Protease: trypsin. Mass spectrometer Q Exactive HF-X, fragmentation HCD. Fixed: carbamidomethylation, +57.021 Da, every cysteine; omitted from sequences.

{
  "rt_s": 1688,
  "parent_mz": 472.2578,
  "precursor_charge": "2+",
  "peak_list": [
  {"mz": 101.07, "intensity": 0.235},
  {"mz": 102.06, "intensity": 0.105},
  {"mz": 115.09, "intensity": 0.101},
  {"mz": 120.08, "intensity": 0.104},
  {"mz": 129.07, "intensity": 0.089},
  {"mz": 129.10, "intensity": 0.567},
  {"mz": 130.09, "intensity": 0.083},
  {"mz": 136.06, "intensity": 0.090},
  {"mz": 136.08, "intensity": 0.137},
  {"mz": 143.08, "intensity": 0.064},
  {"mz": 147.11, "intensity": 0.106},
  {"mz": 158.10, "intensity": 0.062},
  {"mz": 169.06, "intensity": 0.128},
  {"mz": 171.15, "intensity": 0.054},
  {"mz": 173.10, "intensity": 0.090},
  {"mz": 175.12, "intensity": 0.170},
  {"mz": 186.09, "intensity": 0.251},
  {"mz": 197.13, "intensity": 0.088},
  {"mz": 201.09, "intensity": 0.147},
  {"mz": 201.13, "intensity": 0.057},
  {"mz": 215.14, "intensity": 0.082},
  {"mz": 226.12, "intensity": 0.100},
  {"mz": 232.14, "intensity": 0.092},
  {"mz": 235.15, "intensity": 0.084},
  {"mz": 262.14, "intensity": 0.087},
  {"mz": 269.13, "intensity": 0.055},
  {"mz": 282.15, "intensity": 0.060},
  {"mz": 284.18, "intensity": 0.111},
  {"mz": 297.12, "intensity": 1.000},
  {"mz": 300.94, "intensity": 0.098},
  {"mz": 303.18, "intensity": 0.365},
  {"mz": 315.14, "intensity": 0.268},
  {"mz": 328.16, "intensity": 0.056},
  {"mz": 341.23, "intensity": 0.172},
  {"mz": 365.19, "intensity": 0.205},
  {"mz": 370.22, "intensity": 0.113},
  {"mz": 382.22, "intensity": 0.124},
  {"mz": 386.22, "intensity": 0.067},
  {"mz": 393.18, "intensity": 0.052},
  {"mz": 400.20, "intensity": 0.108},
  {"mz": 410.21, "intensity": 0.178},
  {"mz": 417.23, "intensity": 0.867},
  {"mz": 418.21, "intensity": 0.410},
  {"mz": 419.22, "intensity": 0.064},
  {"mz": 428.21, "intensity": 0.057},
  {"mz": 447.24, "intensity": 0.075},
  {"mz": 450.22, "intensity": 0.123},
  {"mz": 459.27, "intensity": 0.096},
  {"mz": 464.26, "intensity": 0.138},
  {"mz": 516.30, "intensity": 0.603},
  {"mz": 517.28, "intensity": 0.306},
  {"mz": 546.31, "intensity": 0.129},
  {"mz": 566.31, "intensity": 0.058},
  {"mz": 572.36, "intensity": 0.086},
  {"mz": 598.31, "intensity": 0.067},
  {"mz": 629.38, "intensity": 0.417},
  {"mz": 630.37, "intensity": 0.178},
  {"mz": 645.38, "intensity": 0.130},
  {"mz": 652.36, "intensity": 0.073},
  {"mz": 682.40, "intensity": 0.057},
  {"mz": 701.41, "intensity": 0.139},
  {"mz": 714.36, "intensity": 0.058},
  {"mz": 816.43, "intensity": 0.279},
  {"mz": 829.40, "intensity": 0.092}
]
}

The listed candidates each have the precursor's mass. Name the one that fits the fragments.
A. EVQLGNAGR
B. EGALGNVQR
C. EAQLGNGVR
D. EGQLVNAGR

The answer is D. Matches (b and y ions) = 4 for A, 4 for B, 2 for C and 7 for D.

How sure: secure
Peak identities:
175.12  y1 +R
232.14  y2 +G
303.18  y3 +A
417.23  y4 +N
516.30  y5 +V
629.38  y6 +L
315.14  b3 +EGQ
158.10  y1-17
400.20  y4-17
169.06  b2-18
297.12  b3-18
410.21  b4-18
102.06  a1
129.07  int. AG
186.09  int. GQ
341.23  int. QLV
101.07  immonium Q